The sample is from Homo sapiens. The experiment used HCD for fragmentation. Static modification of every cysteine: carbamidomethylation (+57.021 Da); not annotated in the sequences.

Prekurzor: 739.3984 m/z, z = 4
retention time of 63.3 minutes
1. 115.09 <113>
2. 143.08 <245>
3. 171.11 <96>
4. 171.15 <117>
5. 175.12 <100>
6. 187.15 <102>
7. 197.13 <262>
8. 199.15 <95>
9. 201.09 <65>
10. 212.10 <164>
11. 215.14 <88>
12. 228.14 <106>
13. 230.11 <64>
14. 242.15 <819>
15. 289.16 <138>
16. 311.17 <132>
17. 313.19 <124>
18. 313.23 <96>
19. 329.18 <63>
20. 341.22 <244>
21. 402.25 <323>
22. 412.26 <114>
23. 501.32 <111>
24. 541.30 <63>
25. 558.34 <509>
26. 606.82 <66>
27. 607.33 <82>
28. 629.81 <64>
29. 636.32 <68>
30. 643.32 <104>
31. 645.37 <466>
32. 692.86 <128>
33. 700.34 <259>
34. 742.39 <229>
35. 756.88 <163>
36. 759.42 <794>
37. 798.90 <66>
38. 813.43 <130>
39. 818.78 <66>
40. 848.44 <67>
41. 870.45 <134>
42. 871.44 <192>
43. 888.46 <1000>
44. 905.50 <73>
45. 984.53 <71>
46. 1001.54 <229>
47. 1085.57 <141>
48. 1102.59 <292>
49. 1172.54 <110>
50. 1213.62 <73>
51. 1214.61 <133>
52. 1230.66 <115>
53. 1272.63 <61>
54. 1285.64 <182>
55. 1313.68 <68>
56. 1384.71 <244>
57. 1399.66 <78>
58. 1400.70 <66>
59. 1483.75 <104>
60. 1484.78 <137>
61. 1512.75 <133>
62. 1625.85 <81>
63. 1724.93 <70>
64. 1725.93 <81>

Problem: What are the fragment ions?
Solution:
m/z 175.12: y1 +R
m/z 289.16: y2 +N
m/z 402.25: y3 +L
m/z 501.32: y4 +V
m/z 558.34: y5 +G
m/z 645.37: y6 +S
m/z 759.42: y7 +N
m/z 888.46: y8 +E
m/z 1001.54: y9 +L
m/z 1102.59: y10 +T
m/z 1230.66: y11 +Q
m/z 848.44: y22(3+)
m/z 143.08: b2 +AA
m/z 242.15: b3 +V
m/z 341.22: b4 +V
m/z 412.26: b5 +A
m/z 541.30: b6 +E
m/z 700.34: b13(2+)
m/z 1512.75: b14 +L
m/z 756.88: b14(2+)
m/z 1625.85: b15 +L
m/z 813.43: b15(2+)
m/z 1724.93: b16 +V
m/z 742.39: y7-NH3
m/z 870.45: y8-H2O
m/z 871.44: y8-NH3
m/z 1085.57: y10-NH3
m/z 1213.62: y11-NH3
m/z 606.82: y11-H2O(2+)
m/z 905.50: y16-NH3(2+)
m/z 115.09: a2
m/z 313.23: a4
m/z 171.11: internal-AV
m/z 171.15: internal-VV-CO
m/z 187.15: internal-TL-CO
m/z 197.13: internal-TL-H2O
m/z 199.15: internal-VV
m/z 201.09: internal-AE
m/z 212.10: internal-QT-H2O
m/z 215.14: internal-TL
m/z 228.14: internal-VQ
m/z 230.11: internal-QT
m/z 311.17: internal-VQT-H2O
m/z 329.18: internal-VQT
m/z 607.33: y11-H2O(2+) iso1
m/z 1725.93: b16 iso1

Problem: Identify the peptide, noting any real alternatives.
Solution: AAVVAEEDTELRDLLVQTLENSGVLNR
Probability correct: 99%

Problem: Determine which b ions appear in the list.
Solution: b2, b3, b4, b5, b6, b13, b14, b15 and b16.

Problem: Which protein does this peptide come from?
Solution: Centrosomal protein 43 (CEP43, O95684), residues 6 to 32.

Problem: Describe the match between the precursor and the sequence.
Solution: By calculation the m/z is 739.3912, which means an error of +9.8 ppm.

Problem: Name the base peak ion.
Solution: Assignment for m/z 888.46: y8, i.e. the last 8 residues (ENSGVLNR), charge 1+.